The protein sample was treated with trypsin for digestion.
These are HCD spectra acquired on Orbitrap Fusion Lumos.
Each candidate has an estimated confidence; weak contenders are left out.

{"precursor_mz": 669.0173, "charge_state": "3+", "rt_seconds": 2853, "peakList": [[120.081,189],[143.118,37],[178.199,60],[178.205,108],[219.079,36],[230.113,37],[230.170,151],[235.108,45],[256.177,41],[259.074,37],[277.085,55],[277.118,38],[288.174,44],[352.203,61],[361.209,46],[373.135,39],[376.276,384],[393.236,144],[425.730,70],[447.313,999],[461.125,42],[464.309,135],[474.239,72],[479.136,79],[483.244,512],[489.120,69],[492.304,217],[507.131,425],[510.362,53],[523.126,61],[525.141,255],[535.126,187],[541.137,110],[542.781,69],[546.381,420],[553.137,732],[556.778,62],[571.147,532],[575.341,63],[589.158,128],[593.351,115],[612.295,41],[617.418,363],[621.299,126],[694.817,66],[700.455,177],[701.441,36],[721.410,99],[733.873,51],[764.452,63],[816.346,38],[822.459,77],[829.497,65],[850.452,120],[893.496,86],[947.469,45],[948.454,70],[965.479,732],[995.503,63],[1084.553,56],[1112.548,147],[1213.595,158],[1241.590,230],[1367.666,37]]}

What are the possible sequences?
RVHVTQEDFEM[+15.9949]AVAK[+229.1629], very high, 99%

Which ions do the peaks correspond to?
y1 at 376.276; y2 at 447.313; y3 at 546.381; y4 at 617.418; y5 at 764.452; y6 at 893.496; b2 at 256.177; b3 at 393.236; b4 at 492.304; b5 at 593.351; b6 at 721.410; b6++ at 361.209; b7 at 850.452; b7++ at 425.730; b8 at 965.479; b8++ at 483.244; b9 at 1112.548; b9++ at 556.778; b10 at 1241.590; b10++ at 621.299; b11++ at 694.817; y5-CH4SO at 700.455; y6-CH4SO at 829.497; b2-NH3++ at 120.081; b5-H2O at 575.341; b5-H2O++ at 288.174; b6-H2O++ at 352.203; b8-H2O at 947.469; b8-NH3 at 948.454; b8-H2O++ at 474.239; b10-H2O++ at 612.295; a4 at 464.309; a7 at 822.459; a9 at 1084.553; a10 at 1213.595; internal M[+15.9949]A at 219.079; internal TQ at 230.113; internal EM[+15.9949]-H2O at 259.074; internal EM[+15.9949] at 277.085; internal FE at 277.118; internal QED at 373.135; tag ion at 230.170

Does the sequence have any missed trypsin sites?
1, located after R1.